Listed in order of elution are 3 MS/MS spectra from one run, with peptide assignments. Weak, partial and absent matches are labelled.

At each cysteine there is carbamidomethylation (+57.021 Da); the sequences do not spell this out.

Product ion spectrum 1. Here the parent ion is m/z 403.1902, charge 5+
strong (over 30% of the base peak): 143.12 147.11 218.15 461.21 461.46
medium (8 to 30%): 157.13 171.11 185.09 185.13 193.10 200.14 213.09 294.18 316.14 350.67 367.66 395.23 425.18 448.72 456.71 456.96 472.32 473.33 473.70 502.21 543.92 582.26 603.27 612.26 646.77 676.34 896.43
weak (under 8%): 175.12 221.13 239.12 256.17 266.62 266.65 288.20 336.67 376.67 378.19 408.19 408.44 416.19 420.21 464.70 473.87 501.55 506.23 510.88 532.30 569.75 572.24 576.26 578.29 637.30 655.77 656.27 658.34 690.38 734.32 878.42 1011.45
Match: GIPDGHRHMN[+0.9840]GYGSHTFK
Match confidence: confident, 98%
Competing matches: none close
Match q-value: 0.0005 | Measured neutral mass: 2010.915 Da
Fragment annotation: 143.12 = a2; 147.11 = y1; 171.11 = b2; 266.65 = y4(2+); 294.18 = y2; 395.23 = y3; 420.21 = y7(2+); 448.72 = y8(2+); 506.23 = y9(2+); 543.92 = y14(3+); 582.26 = y15(3+); 658.34 = y6-18; 676.34 = y6; 878.42 = y8-18; 896.43 = y8; 1011.45 = y9

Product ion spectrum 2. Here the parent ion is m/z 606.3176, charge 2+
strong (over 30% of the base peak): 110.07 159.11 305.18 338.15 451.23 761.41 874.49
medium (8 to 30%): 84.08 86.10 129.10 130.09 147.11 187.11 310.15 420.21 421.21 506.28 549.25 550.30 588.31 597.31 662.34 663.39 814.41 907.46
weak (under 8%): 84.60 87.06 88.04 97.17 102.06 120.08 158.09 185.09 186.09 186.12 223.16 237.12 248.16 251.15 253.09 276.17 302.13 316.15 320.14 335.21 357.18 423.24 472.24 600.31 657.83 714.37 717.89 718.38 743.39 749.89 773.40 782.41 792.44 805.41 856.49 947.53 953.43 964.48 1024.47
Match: [+27.9949]-TAHIVLEDGTK
Match confidence: leaning, 75%
Competing matches: T[+27.9949]AHIVLEDGTK - doubtful, 10%
Protein match: Carbamoyl-phosphate synthase [ammonia], mitochondrial (Cps1, Q8C196) | Protein positions: 45-55 | Protein's organism: Mus musculus | Measured neutral mass: 1210.621 Da
Fragment annotation for the leading candidate: 84.08 = imm K-17; 86.10 = imm L/I; 88.04 = imm D; 102.06 = a1; 110.07 = imm H; 129.10 = y1-18; 130.09 = y1-17; 147.11 = y1; 223.16 = HI-28 internal; 248.16 = y2; 251.15 = HI internal; 305.18 = y3; 310.15 = a3; 320.14 = b3-18; 338.15 = b3; 420.21 = y4; 423.24 = a4; 451.23 = b4; 506.28 = y9(2+); 549.25 = y5; 550.30 = b5; 597.31 = precursor-18(2+); 662.34 = y6; 663.39 = b6; 743.39 = y7-18; 761.41 = y7; 874.49 = y8; 907.46 = b8; 964.48 = b9

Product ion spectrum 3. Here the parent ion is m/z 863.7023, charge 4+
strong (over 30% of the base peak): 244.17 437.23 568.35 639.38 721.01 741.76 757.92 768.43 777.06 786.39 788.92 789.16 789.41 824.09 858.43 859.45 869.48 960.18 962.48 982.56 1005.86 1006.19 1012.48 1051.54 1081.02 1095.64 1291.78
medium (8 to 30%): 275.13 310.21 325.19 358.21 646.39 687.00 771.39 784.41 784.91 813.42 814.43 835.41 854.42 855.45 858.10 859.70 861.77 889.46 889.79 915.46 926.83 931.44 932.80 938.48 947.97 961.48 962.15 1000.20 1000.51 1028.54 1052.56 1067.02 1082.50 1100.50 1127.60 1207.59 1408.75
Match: IWHHTFYN[+0.9840]ELRVAPEEHPVLLTEAPLNPK
Match confidence: fairly confident, 90%
Competing matches: none close
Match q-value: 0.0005 | Measured neutral mass: 3450.780 Da
Fragment annotation: 244.17 = y2; 275.13 = HH internal; 310.21 = PVL internal; 325.19 = PLN internal; 358.21 = y3; 437.23 = b3; 568.35 = y5; 639.38 = y6; 646.39 = y12(2+); 721.01 = b17(3+); 741.76 = y20(3+); 768.43 = y7; 786.39 = b19(3+); 824.09 = b20(3+); 859.45 = precursor-17(4+); 859.70 = precursor-17(4+) isotope; 861.77 = b21(3+); 869.48 = y8; 938.48 = b23(3+); 947.97 = b15(2+); 960.18 = y25(3+); 962.15 = b24(3+); 982.56 = y9; 1005.86 = y26(3+); 1006.19 = y26(3+) isotope; 1012.48 = b16(2+); 1051.54 = y27(3+); 1081.02 = b17(2+); 1095.64 = y10; 1100.50 = b8; 1291.78 = y12

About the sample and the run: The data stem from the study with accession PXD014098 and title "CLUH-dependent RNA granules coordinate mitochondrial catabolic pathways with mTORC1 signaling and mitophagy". The sample was obtained from Mus musculus. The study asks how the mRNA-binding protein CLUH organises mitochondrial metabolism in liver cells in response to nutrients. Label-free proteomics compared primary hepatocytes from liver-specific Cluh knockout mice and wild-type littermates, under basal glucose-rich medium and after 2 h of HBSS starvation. Proteins were digested with trypsin. The instrument in this experiment was Q Exactive; ions were fragmented by HCD.